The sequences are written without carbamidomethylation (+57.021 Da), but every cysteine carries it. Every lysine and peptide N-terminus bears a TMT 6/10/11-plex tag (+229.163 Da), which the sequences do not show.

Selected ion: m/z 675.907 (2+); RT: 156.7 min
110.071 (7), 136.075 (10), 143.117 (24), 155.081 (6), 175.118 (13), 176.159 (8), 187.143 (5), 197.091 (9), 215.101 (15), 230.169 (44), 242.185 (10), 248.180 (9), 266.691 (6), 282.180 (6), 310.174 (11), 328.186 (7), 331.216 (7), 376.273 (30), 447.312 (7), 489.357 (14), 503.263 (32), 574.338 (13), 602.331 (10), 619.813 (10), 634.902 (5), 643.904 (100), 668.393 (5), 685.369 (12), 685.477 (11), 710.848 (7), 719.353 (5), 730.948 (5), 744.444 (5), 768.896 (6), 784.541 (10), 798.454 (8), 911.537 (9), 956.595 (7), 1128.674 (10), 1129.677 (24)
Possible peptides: {"TGDVM[Oxidation]ILK": "very strong"}
PTMs: oxidation on M5; Theoretical neutral mass: 1349.7994 Da; Explained intensity: 56%; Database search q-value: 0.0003; Order not fixed by the main ion series: G2-D3, M5-I6
Interpreted peaks: whole tag at 230.169 | b1 at 331.216 | y1 at 376.273 | y2 at 489.357 | b3 at 503.263 | a4 at 574.338 | b4 at 602.331 | parent-CH4SO²⁺ at 643.904 | b5-CH4SO at 685.369 | y4-CH4SO at 685.477 | y5-CH4SO at 784.541 | b6-CH4SO at 798.454 | b7-CH4SO at 911.537 | y7-CH4SO at 956.595

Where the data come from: The sample was obtained from Chlamydomonas reinhardtii. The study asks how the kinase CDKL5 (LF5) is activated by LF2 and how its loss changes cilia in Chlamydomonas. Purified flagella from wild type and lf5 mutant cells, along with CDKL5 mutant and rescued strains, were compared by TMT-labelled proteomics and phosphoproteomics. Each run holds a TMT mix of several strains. Sample conditions: method: TMT 6-plex, Q Exactive Plus. The digestion used trypsin. The fragmentation method was HCD.